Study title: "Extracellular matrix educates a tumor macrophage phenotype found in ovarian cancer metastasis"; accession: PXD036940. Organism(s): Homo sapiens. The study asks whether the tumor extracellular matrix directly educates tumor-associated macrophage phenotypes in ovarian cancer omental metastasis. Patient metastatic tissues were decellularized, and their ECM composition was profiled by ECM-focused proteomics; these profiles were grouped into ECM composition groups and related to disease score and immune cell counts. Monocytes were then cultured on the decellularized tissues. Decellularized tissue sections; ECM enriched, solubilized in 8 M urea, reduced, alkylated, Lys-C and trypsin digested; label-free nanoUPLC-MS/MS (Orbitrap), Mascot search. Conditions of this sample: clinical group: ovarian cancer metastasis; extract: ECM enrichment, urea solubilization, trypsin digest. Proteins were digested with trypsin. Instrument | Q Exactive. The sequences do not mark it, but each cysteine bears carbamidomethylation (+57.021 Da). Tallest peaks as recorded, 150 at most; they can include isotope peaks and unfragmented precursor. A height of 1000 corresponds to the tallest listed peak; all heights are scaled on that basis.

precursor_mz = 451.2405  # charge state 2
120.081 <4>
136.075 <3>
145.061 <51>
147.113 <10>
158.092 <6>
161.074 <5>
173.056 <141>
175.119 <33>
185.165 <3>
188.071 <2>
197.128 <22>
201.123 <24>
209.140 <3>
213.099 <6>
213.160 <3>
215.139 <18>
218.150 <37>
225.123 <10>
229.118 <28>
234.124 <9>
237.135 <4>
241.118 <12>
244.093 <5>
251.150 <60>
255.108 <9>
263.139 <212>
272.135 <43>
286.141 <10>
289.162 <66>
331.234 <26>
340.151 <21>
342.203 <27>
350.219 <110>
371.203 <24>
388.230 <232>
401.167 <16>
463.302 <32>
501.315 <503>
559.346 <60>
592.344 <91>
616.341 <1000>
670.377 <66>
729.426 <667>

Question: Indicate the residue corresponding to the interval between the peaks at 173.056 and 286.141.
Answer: The observed gap, 113.085, agrees with the residue mass of leucine or isoleucine (L/I), 113.084.

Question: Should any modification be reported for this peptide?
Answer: No modification to report.

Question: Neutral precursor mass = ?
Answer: 900.466 Da, i.e. (m/z − 1.00728) × 2.

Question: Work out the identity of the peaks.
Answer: y1 (175.12), y3 (388.23), y4 (501.32), y5 (616.34), y6 (729.43), b2 (173.06), b3 (286.14), b4 (401.17), y1-17 (158.09), y3-17 (371.20), a2 (145.06), int. DL-28 (201.12), int. DL (229.12), int. LDI (342.20)

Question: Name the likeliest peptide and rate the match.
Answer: GDLDINVR [95%]

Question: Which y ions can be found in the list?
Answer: y1, y3, y4, y5 and y6.